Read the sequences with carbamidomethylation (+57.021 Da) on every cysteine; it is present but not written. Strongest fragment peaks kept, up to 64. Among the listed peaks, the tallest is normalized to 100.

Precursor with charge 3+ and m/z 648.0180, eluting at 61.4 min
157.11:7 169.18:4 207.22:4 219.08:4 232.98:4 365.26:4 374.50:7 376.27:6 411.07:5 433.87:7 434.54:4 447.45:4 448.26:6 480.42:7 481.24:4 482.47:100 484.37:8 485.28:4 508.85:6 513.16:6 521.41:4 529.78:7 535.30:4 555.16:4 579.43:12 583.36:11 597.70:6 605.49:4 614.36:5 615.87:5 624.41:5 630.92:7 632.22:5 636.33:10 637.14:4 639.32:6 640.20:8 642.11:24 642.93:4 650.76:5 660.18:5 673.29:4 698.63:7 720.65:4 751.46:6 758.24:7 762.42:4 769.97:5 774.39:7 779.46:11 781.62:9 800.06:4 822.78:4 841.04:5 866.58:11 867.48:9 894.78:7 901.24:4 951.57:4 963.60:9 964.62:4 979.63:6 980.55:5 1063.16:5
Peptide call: GGHIVDVTAEPPADVPLVR (very high, 99%)
Calculated monoisotopic mass: 1941.0320 Da; Precursor error: +0.1 ppm; Matched intensity: 41%; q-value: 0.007; Neutral mass: 1941.032 Da
Peak identities:
b4+ 365.26
y9++ 482.47
y4+ 484.37
b6+ 579.43
y5+ 583.36
parent-H2O+++ 642.11
b8+ 779.46
y8+ 866.58
y9+ 963.60
y9+ M+1 964.62
b10+ 979.63

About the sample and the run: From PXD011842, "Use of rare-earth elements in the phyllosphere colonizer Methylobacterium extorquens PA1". Organism: Methylorubrum extorquens PA1. Protease used: trypsin. Setup: Orbitrap Fusion, HCD. Expect fragment mass errors of up to 0.5 m/z.